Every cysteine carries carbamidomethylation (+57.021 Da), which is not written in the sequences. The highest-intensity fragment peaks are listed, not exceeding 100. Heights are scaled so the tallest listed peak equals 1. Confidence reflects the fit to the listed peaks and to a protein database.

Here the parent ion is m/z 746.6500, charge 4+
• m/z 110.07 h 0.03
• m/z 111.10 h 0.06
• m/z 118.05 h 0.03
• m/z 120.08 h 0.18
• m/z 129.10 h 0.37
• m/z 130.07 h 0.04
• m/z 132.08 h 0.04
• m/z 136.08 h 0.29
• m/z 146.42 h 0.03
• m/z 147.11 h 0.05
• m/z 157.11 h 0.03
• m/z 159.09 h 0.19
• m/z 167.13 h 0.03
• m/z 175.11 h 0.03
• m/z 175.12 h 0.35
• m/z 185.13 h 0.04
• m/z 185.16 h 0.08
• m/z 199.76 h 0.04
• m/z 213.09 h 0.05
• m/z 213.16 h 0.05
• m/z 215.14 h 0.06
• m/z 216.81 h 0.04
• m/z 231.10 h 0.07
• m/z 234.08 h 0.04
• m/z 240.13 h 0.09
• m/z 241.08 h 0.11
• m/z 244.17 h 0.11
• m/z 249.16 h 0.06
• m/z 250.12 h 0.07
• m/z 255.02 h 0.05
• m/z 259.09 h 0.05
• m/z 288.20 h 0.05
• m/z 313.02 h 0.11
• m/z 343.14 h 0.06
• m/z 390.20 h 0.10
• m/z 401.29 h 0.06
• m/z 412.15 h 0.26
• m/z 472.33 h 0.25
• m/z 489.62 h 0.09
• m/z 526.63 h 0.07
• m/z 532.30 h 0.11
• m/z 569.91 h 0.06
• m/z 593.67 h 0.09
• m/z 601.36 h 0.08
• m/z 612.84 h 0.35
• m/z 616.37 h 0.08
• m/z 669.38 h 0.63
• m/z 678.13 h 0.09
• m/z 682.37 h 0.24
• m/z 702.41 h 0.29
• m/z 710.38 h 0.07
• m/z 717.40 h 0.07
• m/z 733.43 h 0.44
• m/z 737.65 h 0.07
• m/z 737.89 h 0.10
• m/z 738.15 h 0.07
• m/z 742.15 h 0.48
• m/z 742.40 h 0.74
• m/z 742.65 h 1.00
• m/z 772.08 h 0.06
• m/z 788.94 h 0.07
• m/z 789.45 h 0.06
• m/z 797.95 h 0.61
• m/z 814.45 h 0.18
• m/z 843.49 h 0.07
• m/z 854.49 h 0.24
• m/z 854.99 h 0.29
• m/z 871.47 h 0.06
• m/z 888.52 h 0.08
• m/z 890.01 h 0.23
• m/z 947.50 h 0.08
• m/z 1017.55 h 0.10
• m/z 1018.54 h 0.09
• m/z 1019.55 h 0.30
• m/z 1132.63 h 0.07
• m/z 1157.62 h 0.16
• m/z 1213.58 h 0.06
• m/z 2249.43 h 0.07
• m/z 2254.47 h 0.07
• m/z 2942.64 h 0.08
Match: EENGLKYIEEAIEKLSKRHQYHIR
P(correct): 0.99
Alternatives: none close
Error: +1.1 ppm
Bond coverage: 11 of 23
Protein match: Glutamine synthetase (GLUL, P15104)
Organism: Homo sapiens
Precursor neutral mass: 2982.571 Da
Stretches of unproven order: N3-L5, K6-Y7, I8-E10, S16-H22
Peak annotations:
y1+ +R: 175.12
y2+ +I: 288.20
y9++: 612.84
y10++ +L: 669.38
y11++ +K: 733.43
y12++ +E: 797.95
y12+++: 532.30
y13++ +I: 854.49
y14++ +A: 890.01
y14+++: 593.67
y17+++ +IEE: 717.40
y19+++ +KY: 814.45
b2+ +EE: 259.09
y1-H2O+: 157.11
b2-H2O+: 241.08
b4-H2O+: 412.15
a2+: 231.10
p-H2O++++: 742.15
p-NH3++++: 742.40
internal AI: 185.13
imm. H: 110.07
imm. Y: 136.08
p-NH3++++ isotope: 742.65
y13++ isotope: 854.99

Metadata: This one is from Homo sapiens. Proteolysis was carried out with trypsin. The fragmentation method was HCD.